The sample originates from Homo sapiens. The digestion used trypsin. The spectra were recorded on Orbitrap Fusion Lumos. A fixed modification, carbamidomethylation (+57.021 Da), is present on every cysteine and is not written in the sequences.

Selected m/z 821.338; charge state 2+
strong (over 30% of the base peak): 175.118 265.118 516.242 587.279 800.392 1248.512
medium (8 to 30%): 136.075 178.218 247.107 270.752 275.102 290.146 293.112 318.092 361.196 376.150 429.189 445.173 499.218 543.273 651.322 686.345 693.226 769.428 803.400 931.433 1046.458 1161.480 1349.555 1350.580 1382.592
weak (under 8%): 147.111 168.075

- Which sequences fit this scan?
  EYTSDDMNVAPEDR (secure)

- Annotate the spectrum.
  136.08: Y immonium; 175.12: y1; 265.12: a2; 275.10: b2-H2O; 290.15: y2; 293.11: b2; 318.09: int(SDD); 376.15: b3-H2O; 499.22: y4-NH3; 516.24: y4; 587.28: y5; 686.35: y6; 693.23: b6-H2O; 800.39: y7; 931.43: y8; 1046.46: y9; 1161.48: y10; 1248.51: y11; 1349.56: y12

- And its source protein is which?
  Brefeldin A-inhibited guanine nucleotide-exchange protein 1 (ARFGEF1, Q9Y6D6), residues 1363 to 1376.

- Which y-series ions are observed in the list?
  y1, y2, y4, y5, y6, y7, y8, y9, y10, y11 and y12.